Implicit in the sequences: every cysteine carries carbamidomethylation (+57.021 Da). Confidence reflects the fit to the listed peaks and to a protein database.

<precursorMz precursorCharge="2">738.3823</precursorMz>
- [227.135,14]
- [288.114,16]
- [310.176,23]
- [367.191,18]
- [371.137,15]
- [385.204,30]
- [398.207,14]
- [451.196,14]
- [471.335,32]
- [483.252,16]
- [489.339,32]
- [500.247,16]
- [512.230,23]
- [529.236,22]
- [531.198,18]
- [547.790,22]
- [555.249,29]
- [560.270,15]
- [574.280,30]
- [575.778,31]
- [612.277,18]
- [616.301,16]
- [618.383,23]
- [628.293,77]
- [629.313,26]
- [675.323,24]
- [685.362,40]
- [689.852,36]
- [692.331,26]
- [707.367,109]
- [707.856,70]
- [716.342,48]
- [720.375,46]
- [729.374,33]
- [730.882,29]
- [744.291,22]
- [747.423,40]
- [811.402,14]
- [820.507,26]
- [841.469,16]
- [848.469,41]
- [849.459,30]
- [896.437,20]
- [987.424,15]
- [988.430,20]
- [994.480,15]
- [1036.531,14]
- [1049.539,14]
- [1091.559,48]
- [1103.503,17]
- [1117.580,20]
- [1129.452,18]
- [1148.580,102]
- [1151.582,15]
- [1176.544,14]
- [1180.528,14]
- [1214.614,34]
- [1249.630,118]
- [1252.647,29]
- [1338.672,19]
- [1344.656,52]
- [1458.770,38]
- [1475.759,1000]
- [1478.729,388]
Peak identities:
489.339,y(4)
618.383,y(5) +E
747.423,y(6) +E
848.469,y(7) +T
1091.559,y(10) +GGE
1148.580,y(11) +G
1249.630,y(12) +T
227.135,b(2) +[+26.0157]-IS
385.204,b(4) +TG
628.293,b(7) +GGE
987.424,b(10) +TEE
471.335,y(4)-H2O
616.301,y(12)-H2O²⁺
310.176,b(3)-H2O
367.191,b(4)-H2O
729.374,precursor-H2O²⁺
1475.759,precursor
Best hit: [+26.0157]-ISTGGGETEETLKK 75%
Neutral mass: 1474.750 Da

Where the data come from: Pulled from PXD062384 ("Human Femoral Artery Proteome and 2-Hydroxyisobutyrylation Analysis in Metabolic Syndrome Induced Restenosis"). Sample origin: Homo sapiens. Tissue ground in liquid nitrogen, lysed in Triton X-100 buffer with protease inhibitors, acetone precipitated, trypsin digested, reduced and alkylated, desalted on Strata X SPE; Khib peptide enrichment for the modification analysis; timsTOF Pro LC-MS/MS. The sample was digested using trypsin. What were the spectra measured on? timsTOF Pro. Peaks come from MaxQuant's processed lists, in which most multiply charged fragments are given as 1+.